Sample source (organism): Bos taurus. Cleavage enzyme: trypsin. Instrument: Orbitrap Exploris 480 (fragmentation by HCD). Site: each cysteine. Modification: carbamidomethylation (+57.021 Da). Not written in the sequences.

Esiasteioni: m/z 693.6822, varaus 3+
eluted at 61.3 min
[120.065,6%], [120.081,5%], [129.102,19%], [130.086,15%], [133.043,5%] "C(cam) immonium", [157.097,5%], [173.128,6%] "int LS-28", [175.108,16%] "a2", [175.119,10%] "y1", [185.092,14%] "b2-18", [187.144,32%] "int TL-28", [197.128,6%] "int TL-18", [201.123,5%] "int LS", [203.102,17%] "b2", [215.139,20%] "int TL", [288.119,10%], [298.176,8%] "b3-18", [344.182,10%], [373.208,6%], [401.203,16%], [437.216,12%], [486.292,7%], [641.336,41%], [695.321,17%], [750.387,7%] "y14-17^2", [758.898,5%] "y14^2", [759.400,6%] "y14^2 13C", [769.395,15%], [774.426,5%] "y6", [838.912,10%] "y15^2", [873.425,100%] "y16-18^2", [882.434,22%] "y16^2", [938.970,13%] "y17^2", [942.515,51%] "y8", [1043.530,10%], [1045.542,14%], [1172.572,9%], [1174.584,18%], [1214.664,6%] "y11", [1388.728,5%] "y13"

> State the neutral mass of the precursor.
Taking the proton mass 1.00728 off the m/z and then multiplying by 3 gives 2078.025 Da.

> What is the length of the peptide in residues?
A total of 19 residues.

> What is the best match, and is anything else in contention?
  TTLSCQSSGSKPAAQLTWR (very strong)

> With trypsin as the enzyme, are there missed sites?
No, none.

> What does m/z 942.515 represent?
The signal at m/z 942.515 is annotated y8: the last 8 residues (PAAQLTWR), charge 1+.

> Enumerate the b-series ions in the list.
b2.

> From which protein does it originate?
Cell adhesion molecule 3 (CADM3, A0A3Q1M7P7), residues 185 to 203.